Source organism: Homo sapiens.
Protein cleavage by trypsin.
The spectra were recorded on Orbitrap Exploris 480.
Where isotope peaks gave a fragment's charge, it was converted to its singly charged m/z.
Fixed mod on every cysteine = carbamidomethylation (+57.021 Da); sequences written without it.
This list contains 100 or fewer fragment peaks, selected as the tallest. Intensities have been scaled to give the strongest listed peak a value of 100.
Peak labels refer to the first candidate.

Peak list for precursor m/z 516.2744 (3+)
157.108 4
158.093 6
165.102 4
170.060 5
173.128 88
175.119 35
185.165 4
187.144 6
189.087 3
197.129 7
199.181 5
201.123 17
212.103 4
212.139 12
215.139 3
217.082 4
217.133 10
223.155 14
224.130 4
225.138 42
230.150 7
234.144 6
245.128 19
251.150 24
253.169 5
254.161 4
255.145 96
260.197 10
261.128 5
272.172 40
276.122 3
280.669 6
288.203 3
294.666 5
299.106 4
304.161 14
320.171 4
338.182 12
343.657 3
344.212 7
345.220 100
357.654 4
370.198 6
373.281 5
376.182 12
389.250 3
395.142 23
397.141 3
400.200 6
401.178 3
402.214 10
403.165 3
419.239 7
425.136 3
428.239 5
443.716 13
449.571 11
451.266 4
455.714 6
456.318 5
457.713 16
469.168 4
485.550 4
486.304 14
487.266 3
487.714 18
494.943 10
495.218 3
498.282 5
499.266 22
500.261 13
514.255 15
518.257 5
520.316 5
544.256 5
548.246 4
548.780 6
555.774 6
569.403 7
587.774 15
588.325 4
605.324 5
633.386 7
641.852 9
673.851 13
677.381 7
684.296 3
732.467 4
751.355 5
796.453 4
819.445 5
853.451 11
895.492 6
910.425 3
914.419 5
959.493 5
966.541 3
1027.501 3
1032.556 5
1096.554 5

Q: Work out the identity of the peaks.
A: 260.197 [y2+ +LK] | 373.281 [y3+ +L] | 187.144 [y3++] | 520.316 [y4+ +M(+15.99)] | 959.493 [y7+ +M(+31.99)YL] | 1096.554 [y8+ +H] | 548.780 [y8++] | 605.324 [y9++ +L] | 673.851 [y10++ +H] | 449.571 [y10+++] | 487.266 [y11+++ +L] | 201.123 [b2+ +SL] | 338.182 [b3+ +H] | 451.266 [b4+ +L] | 588.325 [b5+ +H] | 294.666 [b5++] | 751.355 [b6+ +M(+31.99)] | 376.182 [b6++] | 914.419 [b7+ +Y] | 457.713 [b7++] | 1027.501 [b8+ +L] | 514.255 [b8++] | 587.774 [b9++ +M(+15.99)] | 456.318 [y4-CH4SO+] | 569.403 [y5-CH4SO+] | 732.467 [y6-CH4SO+] | 895.492 [y7-CH4SO+] | 1032.556 [y8-CH4SO+] | 641.852 [y10-CH4SO++] | 320.171 [b3-H2O+] | 217.133 [b4-H2O++] | 173.128 [a2+] | 494.943 [precursor-CH4SO+++]

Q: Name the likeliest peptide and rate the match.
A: SLHLHM(+31.99)YLM(+15.99)LLK
Conf.: probable
Next best: none